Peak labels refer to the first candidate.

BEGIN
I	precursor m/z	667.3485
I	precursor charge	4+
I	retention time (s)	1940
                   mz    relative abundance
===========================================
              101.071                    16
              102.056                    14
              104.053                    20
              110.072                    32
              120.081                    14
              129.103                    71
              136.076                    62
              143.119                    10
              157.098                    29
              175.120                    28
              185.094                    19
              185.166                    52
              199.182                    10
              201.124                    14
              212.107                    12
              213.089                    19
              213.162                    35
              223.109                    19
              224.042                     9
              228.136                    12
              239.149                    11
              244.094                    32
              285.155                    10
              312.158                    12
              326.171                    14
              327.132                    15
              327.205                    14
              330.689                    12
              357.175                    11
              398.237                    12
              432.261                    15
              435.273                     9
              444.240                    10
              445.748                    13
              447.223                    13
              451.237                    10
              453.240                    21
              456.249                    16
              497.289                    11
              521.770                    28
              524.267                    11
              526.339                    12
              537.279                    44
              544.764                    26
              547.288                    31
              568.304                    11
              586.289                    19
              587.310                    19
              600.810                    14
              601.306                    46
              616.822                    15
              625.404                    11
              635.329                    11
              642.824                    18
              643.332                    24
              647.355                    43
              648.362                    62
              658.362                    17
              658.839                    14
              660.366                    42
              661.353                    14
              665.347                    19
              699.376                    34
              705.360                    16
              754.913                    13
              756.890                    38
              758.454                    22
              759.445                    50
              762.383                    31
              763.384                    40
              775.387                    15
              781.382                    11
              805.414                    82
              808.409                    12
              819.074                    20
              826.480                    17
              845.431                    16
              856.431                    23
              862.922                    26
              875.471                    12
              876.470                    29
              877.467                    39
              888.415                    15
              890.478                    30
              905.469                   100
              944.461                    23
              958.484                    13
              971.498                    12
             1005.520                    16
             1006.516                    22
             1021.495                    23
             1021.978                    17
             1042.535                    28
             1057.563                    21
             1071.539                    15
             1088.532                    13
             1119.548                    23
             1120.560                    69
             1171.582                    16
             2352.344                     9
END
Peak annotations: {"101.071": "immonium Q", "102.056": "immonium E", "104.053": "immonium M", "110.072": "immonium H", "120.081": "immonium F", "129.103": "a2", "157.098": "b2", "175.120": "y1", "285.155": "ANV internal", "326.171": "PDI internal", "398.237": "b4", "453.240": "y8(2+)", "521.770": "y9(2+)", "524.267": "y4", "526.339": "b5", "537.279": "y14(3+)", "568.304": "PDILE internal", "586.289": "y10(2+)", "625.404": "b6", "635.329": "b12(2+)", "642.824": "y11(2+)", "643.332": "y11(2+) iso1", "699.376": "y12(2+)", "705.360": "PDILEH internal", "756.890": "y13(2+)", "805.414": "y14(2+)", "808.409": "y7", "856.431": "y23(3+)", "862.922": "y15(2+)", "905.469": "y8", "1021.495": "y18(2+)", "1042.535": "y9", "1057.563": "b10", "1171.582": "y10"}
Suggested sequence: VGLQKVTTDDPDILEHPANVFMAR (99%)
Calculated mass: 2665.3534 Da
Mass error: +4.3 ppm
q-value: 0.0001
Observed mass: 2665.365 Da
Probably co-isolated: VLNEIDPDFIR [z=2] - b2 213.162, b3 327.205, y3 435.273, b4 456.249, y5 647.355, y6 762.383, y7 875.471

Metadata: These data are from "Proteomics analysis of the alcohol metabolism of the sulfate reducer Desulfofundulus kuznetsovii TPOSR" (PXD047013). Taxon: Desulfofundulus sp. TPOSR. Recorded for this sample: strain: TPOSR (DSM 110707); genome: GCF_011393055.1; material: cells; treatment: lactate (20 mM) as electron donor; time: mid-exponential phase. The enzyme used for digestion was trypsin. MS instrument: Orbitrap Exploris 480 | fragmentation: HCD.